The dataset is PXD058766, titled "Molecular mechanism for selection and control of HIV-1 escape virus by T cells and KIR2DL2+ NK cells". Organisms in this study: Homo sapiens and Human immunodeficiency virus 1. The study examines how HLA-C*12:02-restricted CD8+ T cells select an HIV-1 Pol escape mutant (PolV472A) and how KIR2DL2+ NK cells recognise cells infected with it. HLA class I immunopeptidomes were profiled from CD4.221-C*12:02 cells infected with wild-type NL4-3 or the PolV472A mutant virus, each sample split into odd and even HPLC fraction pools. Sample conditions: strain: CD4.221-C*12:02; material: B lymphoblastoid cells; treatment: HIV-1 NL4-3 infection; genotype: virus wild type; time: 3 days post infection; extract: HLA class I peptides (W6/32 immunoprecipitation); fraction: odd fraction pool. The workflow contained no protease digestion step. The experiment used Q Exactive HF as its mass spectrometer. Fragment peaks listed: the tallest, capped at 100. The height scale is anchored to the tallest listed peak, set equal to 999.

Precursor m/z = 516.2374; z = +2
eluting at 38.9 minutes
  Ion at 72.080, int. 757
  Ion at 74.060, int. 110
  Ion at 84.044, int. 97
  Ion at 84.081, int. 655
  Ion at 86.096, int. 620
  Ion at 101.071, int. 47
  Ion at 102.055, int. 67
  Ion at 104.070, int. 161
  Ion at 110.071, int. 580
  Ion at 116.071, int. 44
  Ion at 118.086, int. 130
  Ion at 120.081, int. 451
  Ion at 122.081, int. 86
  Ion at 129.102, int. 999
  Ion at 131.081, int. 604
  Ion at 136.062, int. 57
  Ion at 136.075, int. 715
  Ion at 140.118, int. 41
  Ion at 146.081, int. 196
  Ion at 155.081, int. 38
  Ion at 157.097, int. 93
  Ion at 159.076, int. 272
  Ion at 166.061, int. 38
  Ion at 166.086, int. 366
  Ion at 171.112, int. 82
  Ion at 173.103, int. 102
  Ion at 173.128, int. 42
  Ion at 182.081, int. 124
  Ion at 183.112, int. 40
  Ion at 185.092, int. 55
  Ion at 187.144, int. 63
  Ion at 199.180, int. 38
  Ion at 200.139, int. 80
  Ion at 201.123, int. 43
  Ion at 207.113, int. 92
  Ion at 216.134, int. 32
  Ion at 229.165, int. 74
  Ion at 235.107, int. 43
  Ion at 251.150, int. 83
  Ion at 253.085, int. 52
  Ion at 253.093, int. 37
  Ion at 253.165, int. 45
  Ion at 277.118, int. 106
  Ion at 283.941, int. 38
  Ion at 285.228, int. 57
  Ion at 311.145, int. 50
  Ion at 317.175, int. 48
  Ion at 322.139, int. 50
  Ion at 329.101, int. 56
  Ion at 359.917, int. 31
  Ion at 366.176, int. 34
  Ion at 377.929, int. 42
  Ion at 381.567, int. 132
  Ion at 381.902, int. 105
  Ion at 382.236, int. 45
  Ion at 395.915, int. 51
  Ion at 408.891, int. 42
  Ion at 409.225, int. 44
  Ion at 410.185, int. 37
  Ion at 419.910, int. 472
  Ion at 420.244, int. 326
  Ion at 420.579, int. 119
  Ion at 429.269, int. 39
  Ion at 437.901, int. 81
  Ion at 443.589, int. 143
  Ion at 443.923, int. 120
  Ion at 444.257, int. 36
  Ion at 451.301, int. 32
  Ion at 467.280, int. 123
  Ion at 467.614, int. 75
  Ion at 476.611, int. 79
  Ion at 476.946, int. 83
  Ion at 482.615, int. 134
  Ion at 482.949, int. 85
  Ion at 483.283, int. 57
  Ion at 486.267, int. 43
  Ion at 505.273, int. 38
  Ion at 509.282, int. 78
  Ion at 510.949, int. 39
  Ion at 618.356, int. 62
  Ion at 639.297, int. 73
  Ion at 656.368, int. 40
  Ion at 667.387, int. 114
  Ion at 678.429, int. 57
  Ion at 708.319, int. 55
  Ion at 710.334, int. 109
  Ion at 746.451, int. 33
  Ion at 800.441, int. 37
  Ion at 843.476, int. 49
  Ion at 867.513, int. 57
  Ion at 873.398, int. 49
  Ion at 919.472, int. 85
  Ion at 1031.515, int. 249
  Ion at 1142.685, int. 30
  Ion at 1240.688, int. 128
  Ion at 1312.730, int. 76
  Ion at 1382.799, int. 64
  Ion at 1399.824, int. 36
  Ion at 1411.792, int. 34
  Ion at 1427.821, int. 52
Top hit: SAYAKSEEF
Confidence: probable, 95%
Modifications: none; Theoretical neutral mass: 1030.4607 Da; Error: -0.5 ppm; Bonds covered: 4 of 8; Organism: Homo sapiens; Order not fixed by the main ion series: S1-A2, K5-E8
Labelled peaks:
136.075  imm Y
84.081  imm K-NH3
131.081  a2
120.081  imm F
166.086  y1
159.076  b2
710.334  y6
277.118  y2-H2O
84.044  imm E-H2O
639.297  y5
102.055  imm E
311.145  y5-H2O(2+)
322.139  b3
873.398  y7